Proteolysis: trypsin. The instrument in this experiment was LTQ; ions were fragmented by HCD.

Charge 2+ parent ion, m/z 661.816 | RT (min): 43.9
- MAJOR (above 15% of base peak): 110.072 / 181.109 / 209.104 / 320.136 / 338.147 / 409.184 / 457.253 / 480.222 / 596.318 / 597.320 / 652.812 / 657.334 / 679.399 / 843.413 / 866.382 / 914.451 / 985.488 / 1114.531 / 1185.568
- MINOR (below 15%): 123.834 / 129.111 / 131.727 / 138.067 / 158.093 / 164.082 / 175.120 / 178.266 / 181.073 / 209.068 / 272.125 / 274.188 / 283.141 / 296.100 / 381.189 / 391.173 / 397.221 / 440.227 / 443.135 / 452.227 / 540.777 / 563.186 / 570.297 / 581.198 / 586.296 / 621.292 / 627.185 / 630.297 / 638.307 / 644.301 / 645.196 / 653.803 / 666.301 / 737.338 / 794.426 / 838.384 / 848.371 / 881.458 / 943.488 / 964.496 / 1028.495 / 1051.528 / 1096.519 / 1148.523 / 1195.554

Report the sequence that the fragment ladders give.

The precursor has m/z 661.816 and charge 2+, which gives a neutral mass of 1321.617 Da.

Start at 19.018 (water plus a proton) and follow the y series from the C-terminus:
y1 175.120: +156.102 = R
y? 457.253: +282.133 = a gap, left open
y? 586.296: +129.043 = E
y? 657.334: +71.038 = A
y? 843.413: +186.079 = W
y? 914.451: +71.038 = A
y? 985.488: +71.037 = A
y? 1114.531: +129.043 = E
y? 1185.568: +71.037 = A
From the final y ion to the full peptide (MH+): 137.06 = H

The b ions, taken from the N-terminus, build up from a proton (1.007):
b2 209.104: +208.097 = a mass that would fit A + H
b3 338.147: +129.043 = E
b4 409.184: +71.037 = A
b5 480.222: +71.038 = A
b6 666.301: +186.079 = W
b7 737.338: +71.037 = A
b8 866.382: +129.044 = E
b? 1148.523: +282.141 = a gap, left open
Beyond the last b ion, up to the whole peptide (MH+, less water): 156.09 = R

Sequence with mass gaps: HAEAAWAE{282.141}R.

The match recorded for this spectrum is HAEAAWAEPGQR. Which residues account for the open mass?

PGQ weighs 282.133, for the gap of 282.141.
The peptide's calculated mass is 1321.616 Da.

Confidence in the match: very strong
Identified fragments: 175.120 y1 | 457.253 y4 | 586.296 y5 | 657.334 y6 | 843.413 y7 | 914.451 y8 | 985.488 y9 | 1114.531 y10 | 1185.568 y11 | 209.104 b2 | 338.147 b3 | 409.184 b4 | 480.222 b5 | 666.301 b6 | 737.338 b7 | 866.382 b8 | 1148.523 b11 | 158.093 y1-NH3 | 440.227 y4-NH3 | 1096.519 y10-H2O | 320.136 b3-H2O | 391.173 b4-H2O | 848.371 b8-H2O | 181.109 a2 | 381.189 a4 | 452.227 a5 | 638.307 a6 | 838.384 a8 | 652.812 p-H2O 2+ | 272.125 internal AEA | 283.141 internal PGQ | 110.072 Imm-H